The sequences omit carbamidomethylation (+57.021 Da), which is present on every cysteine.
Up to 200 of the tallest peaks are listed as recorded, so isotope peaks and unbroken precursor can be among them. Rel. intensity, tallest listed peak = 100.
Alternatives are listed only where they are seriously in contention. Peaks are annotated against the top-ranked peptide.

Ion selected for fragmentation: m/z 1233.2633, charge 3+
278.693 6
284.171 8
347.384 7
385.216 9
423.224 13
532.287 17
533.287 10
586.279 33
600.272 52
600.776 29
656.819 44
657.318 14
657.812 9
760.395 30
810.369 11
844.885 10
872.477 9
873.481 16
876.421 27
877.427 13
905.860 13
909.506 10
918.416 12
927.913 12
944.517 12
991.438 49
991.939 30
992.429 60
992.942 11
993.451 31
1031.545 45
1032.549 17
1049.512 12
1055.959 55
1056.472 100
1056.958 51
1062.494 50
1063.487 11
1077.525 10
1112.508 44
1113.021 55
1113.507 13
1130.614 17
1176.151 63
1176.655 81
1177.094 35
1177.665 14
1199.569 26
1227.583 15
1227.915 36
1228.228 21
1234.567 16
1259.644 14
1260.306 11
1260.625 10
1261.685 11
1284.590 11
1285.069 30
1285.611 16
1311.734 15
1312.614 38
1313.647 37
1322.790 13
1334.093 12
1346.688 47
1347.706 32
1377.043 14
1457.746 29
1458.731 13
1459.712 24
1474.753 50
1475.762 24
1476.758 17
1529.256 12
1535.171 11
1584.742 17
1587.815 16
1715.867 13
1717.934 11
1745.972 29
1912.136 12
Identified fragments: 284.171 (y2), 760.395 (y6), 873.481 (y7), 944.517 (y8), 1031.545 (y9), 1130.614 (y10), 1259.644 (y11), 1346.688 (y12), 1474.753 (y13), 1587.815 (y14), 1715.867 (y15), 385.216 (b3), 532.287 (b4), 876.421 (b7), 991.438 (b8), 1062.494 (b9), 600.272 (b10++), 1312.614 (b11), 656.819 (b11++), 1459.712 (b12), 810.369 (b13++), 1055.959 (b17++), 1112.508 (b18++), 1284.590 (b21++), 1334.093 (b22++), 1457.746 (y13-NH3), 844.885 (b14-H2O++), 918.416 (b15-H2O++), 1227.583 (prec-NH3+++), 533.287 (b4 M+1), 600.776 (b10++ M+1), 657.318 (b11++ M+1), 657.812 (b11++ M+2), 877.427 (b7 M+1), 992.429 (b8 M+1), 1032.549 (y9 M+1), 1056.472 (b17++ M+1), 1056.958 (b17++ M+2), 1063.487 (b9 M+1), 1113.021 (b18++ M+1), 1113.507 (b18++ M+2), 1227.915 (prec-NH3+++ M+1), 1347.706 (y12 M+1), 1458.731 (y13-NH3 M+1), 1475.762 (y13 M+1), 1476.758 (y13 M+2)
Putative IDs:
1) VREFTQDDAHIFCSFEQIQSEVSAILDFTHK | 99%
Modified residues: only the fixed ones; Chemical formula: C164H245N43O53S; Calculated monoisotopic mass: 3696.7519 Da; Intensity explained: 65%; Cleavages seen: 20 of 30; Source protein: Threonine--tRNA ligase (thrS, P56071); Taxon: Helicobacter pylori; Residues whose order the peaks leave open: V1-E3, T5-D7, S14-E16, L26-T29, H30-K31

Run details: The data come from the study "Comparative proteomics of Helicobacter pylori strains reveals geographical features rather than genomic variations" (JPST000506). Experimental condition: organism: Helicobacter pylori. Peptides were generated by digestion with trypsin.